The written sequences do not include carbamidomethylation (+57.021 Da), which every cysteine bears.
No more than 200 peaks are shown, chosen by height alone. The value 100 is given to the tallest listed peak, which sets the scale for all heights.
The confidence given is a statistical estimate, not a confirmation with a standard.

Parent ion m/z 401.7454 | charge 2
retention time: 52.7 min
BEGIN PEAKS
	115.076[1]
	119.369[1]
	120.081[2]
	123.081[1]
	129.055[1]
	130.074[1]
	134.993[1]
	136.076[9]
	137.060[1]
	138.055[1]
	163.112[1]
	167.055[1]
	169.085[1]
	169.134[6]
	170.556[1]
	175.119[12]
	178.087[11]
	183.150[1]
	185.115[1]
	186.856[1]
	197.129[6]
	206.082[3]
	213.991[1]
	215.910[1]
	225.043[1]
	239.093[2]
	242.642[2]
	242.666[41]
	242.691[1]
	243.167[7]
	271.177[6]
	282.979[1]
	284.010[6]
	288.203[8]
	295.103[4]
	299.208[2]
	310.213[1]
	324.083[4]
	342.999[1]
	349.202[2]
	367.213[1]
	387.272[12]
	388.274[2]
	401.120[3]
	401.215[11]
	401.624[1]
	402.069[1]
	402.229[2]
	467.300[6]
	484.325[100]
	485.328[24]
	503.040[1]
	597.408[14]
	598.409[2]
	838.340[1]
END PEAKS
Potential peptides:
- (ac)-YLPVLR: very high
Chemical formula: C39H63N9O9 | Calculated monoisotopic mass: 801.4749 Da | Precursor mass error: +1.7 ppm | Observed mass: 801.476 Da
Peak assignments:
m/z 175.119: y1
m/z 288.203: y2
m/z 387.272: y3
m/z 484.325: y4
m/z 242.666: y4^2+
m/z 597.408: y5
m/z 299.208: y5^2+
m/z 206.082: b1
m/z 271.177: y2-NH3
m/z 467.300: y4-NH3
m/z 178.087: a1
m/z 169.134: int. PV-CO
m/z 197.129: int. PV
m/z 310.213: int. LPV
m/z 136.076: Imm-Y
m/z 243.167: y4^2+ M+1
m/z 388.274: y3 M+1
m/z 485.328: y4 M+1
m/z 598.409: y5 M+1

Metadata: The specimen is from Homo sapiens. Cleavage enzyme: trypsin. Fragmentation = HCD.